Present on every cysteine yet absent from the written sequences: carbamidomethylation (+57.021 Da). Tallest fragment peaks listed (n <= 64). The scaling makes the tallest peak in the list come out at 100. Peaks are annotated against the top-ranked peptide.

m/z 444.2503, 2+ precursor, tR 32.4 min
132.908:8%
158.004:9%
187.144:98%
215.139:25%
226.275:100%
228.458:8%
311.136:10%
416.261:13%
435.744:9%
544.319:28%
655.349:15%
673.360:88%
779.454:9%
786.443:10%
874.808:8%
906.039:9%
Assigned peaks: 416.261 -> y4 | 544.319 -> y5 | 673.360 -> y6 | 786.443 -> y7 | 215.139 -> b2 | 655.349 -> y6-H2O | 187.144 -> a2
First choice: TLEQAVAR
Posterior probability: 0.99
Modified residues: none
Formula: C37H66N12O13
Theoretical neutral mass: 886.4872 Da
Mass error: -1.3 ppm
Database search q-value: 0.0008
Protein's organism: Chlamydomonas reinhardtii
Neutral mass: 886.486 Da

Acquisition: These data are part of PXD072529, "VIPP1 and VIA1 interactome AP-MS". Species listed for the study: Synechocystis sp. PCC 6803 and Chlamydomonas reinhardtii. Sample conditions: extract: co-immunoprecipitation eluate, in-gel trypsin digest. The peptides come from proteins digested with trypsin. Fragmentation | HCD.